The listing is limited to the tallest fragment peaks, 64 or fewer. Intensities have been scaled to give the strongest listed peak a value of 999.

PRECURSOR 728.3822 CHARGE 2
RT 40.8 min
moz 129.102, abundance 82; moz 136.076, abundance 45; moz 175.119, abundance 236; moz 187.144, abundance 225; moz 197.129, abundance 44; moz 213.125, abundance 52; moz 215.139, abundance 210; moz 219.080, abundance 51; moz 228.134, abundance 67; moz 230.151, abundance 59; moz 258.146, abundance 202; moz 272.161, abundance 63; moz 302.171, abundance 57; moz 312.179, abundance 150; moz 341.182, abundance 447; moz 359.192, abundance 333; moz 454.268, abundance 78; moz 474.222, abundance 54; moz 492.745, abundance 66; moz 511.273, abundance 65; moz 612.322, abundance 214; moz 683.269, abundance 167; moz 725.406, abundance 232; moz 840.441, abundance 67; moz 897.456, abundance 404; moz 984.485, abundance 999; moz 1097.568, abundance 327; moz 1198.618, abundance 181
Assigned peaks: y1 (175.119); internal IT-CO (187.144); internal IT-H2O (197.129); internal IT (215.139); a3 (230.151); b3 (258.146); internal GIT (272.161); internal TLS (302.171); y2 (312.179); b4-H2O (341.182); b4 (359.192); b5-H2O (454.268); y9++ (492.745); y4 (511.273); y5 (612.322); y6 (725.406); y7 (840.441); y8 (897.456); y9 (984.485); y10 (1097.568); y11 (1198.618)
Possible sequences:
- SGITLSGDITAQHR [99%]
Mods: none; Elemental formula: C60H102N20O22; Calculated mass: 1454.7478 Da; Share of listed intensity explained: 90%; Bonds covered: 10 of 13; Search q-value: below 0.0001; Source protein: Translocation and assembly module TamB C-terminal domain-containing protein (Pden_2678, A1B5H1); Residues: 495-508

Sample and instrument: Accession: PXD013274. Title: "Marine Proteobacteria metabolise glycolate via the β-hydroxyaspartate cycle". The material is from Paracoccus denitrificans PD1222. Sample conditions: strain: PD1222; material: cells; time: mid-exponential phase; extract: SDS lysate, tryptic peptides (SP3). The protease used was trypsin. Instrument: Q Exactive.